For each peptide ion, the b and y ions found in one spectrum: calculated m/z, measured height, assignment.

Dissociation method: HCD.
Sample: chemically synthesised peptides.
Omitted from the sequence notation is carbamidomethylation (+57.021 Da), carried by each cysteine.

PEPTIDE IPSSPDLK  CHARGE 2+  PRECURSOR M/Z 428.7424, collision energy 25
147.113; 2 y1
211.144; 5 b2
260.197; 24 y2
298.176; 1 b3
372.200; 100 y7(2+)
375.224; 1 y3
385.208; 1 b4
472.277; 3 y4
559.309; 3 y5
597.288; 11 b6
646.341; 20 y6
710.372; 1 b7
743.393; 30 y7

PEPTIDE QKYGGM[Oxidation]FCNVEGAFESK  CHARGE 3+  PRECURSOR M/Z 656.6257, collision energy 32
147.113; 9 y1
234.145; 42 y2
257.161; 2 b2
363.187; 19 y3
414.689; 8 b7(2+)
420.224; 5 b3
494.704; 1 b8(2+)
510.256; 24 y4
551.726; 6 b9(2+)
581.293; 11 y5
638.314; 89 y6
681.302; 5 b6
767.357; 100 y7
828.371; 7 b7
866.425; 25 y8
980.468; 27 y9
988.402; 2 b8
1102.444; 4 b9
1140.499; 7 y10

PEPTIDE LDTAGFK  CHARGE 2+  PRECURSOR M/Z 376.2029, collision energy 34
147.113; 88 y1
229.118; 33 b2
294.181; 37 y2
351.203; 67 y3
422.240; 40 y4
523.287; 80 y5
638.314; 100 y6

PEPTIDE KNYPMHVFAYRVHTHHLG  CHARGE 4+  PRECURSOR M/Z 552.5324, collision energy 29
136.074; 23 imm Y
189.123; 26 y2
243.145; 3 b2
326.182; 31 y3
386.184; 58 b6(2+)
406.208; 6 b3
435.718; 18 b7(2+)
503.261; 6 b4
525.276; 21 y13(3+)
544.771; 10 b9(2+)
560.294; 7 y9(2+)
564.289; 6 y5
595.812; 16 y10(2+)
601.307; 43 y15(3+)
627.982; 15 b15(3+)
634.302; 41 b5
655.662; 32 y16(3+)
669.347; 100 y11(2+)
673.669; 16 b16(3+)
693.676; 24 y17(3+)
701.348; 11 y6
704.353; 6 b11(2+)
718.881; 50 y12(2+)
771.361; 23 b6
787.410; 17 y13(2+)
822.417; 7 b13(2+)
872.941; 7 b14(2+)
901.457; 28 y15(2+)
941.470; 12 b15(2+)

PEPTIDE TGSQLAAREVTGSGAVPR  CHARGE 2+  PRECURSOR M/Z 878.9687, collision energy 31
159.076; 8 b2
175.119; 35 y1
272.172; 100 y2
371.240; 10 y3
374.167; 14 b4
487.251; 14 b5
557.796; 7 b11(2+)
558.288; 9 b6
635.847; 7 y13(2+)
643.352; 26 y7
658.334; 14 b14(2+)
693.852; 9 b15(2+)
744.400; 24 y8
843.468; 43 y9
914.469; 11 b9
972.511; 42 y10
1386.697; 12 b15
1485.766; 68 b16

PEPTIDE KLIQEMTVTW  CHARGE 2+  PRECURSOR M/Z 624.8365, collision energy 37
205.097; 100 y1
242.186; 5 b2
306.145; 81 y2
355.270; 10 b3
405.213; 1 y3
422.733; 3 b7(2+)
483.329; 4 b4
522.792; 1 b9(2+)
612.372; 15 b5
743.412; 12 b6
844.460; 17 b7
943.528; 9 b8
1044.576; 2 b9

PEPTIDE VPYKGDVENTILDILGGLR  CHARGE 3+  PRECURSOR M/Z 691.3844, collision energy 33
175.119; 5 y1
197.128; 5 b2
345.224; 4 y3
360.192; 2 b3
402.246; 45 y4
444.727; 3 b8(2+)
501.748; 4 b9(2+)
515.330; 40 y5
552.272; 18 b10(2+)
608.814; 4 b11(2+)
628.414; 24 y6
660.335; 3 b6
722.870; 10 b13(2+)
743.441; 61 y7
759.404; 4 b7
856.525; 100 y8
888.446; 10 b8
969.609; 11 y9
987.039; 2 y18(2+)
1002.489; 9 b9
1070.657; 3 y10
1103.537; 16 b10
1216.621; 5 b11
1444.732; 4 b13

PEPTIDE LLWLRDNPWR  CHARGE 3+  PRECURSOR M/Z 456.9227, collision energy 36
175.119; 28 y1
227.175; 15 b2
229.629; 2 y3(2+)
361.198; 4 y2
422.215; 5 y6(2+)
458.251; 13 y3
478.757; 24 y7(2+)
571.796; 100 y8(2+)
572.294; 96 y4
628.338; 33 y9(2+)
687.321; 13 y5
843.422; 1 y6

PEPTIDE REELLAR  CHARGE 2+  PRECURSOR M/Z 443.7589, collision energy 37
175.119; 100 y1
246.156; 8 y2
286.151; 6 b2
359.240; 6 y3
415.194; 31 b3
472.324; 21 y4
528.278; 47 b4
601.367; 25 y5
641.362; 38 b5
712.399; 24 b6
730.409; 35 y6

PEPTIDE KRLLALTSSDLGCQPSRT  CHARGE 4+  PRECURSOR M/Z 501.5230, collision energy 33
120.066; 7 y1
230.629; 13 y4(2+)
276.167; 2 y2
285.203; 1 b2
348.250; 2 b6(2+)
363.199; 7 y3
374.674; 2 y6(2+)
398.774; 2 b7(2+)
403.185; 1 y7(2+)
419.250; 2 b12(3+)
460.251; 100 y4
472.594; 1 b13(3+)
485.806; 3 b9(2+)
511.371; 2 b4
543.319; 65 b10(2+)
582.409; 4 b5
588.310; 17 y5
599.861; 10 b11(2+)
628.372; 12 b12(2+)
695.493; 7 b6
708.387; 3 b13(2+)
748.341; 6 y6
796.540; 3 b7
805.362; 5 y7
1085.631; 7 b10
1255.737; 2 b12

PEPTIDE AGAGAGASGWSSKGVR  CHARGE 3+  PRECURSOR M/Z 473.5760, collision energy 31
129.066; 56 b2
175.119; 13 y1
200.103; 17 b3
257.124; 25 b4
273.672; 1 y5(2+)
274.187; 1 y2
317.188; 4 y6(2+)
328.162; 7 b5
331.209; 16 y3
385.183; 1 b6
410.227; 10 y7(2+)
438.738; 23 y8(2+)
459.304; 7 y4
482.254; 57 y9(2+)
517.773; 25 y10(2+)
546.283; 100 y11(2+)
581.802; 36 y12(2+)
610.313; 69 y13(2+)
633.368; 60 y6
645.831; 13 y14(2+)
674.342; 14 y15(2+)
819.447; 20 y7
876.469; 35 y8
963.501; 42 y9
1034.538; 5 y10
1091.559; 9 y11